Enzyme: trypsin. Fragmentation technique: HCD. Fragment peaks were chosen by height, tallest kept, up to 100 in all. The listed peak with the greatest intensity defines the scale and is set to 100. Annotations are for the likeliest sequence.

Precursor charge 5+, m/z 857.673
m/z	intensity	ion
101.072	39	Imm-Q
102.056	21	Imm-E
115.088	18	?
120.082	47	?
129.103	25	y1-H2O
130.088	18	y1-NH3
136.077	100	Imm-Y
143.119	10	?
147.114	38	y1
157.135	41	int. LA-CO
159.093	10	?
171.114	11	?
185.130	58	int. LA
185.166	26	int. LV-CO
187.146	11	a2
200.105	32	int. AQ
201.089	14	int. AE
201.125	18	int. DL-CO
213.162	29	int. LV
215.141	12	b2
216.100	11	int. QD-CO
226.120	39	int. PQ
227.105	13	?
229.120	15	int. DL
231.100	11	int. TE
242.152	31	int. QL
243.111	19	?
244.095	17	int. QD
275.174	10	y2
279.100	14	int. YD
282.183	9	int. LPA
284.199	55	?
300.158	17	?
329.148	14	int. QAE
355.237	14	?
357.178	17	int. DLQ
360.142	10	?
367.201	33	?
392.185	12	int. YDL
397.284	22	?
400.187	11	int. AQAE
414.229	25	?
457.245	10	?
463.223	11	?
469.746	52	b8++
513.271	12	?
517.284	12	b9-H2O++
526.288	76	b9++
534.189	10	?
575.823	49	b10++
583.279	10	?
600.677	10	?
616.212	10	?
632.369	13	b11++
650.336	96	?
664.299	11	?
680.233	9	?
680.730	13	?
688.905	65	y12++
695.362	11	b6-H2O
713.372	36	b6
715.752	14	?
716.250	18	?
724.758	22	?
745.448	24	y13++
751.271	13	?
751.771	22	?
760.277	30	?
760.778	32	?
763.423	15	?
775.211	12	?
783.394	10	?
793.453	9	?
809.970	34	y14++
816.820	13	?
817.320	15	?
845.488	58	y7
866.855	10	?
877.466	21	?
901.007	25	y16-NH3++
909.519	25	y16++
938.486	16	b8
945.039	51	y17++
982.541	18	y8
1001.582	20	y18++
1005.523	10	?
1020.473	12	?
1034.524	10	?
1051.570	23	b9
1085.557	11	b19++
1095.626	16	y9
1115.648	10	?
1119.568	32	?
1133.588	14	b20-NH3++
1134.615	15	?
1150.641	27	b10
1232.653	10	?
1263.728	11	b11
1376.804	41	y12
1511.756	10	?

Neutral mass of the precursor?
(m/z − 1.00728) × 5 = 4283.329 Da.

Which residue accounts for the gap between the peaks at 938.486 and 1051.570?
Gap: 113.084 | Match: leucine or isoleucine (L/I) | Residue mass: 113.084

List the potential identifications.
TIHLTM(ox)PQLVLQGSYDLQDLLAQAELPAILHTELNLQK
Match probability: 98%
Other possibilities: none close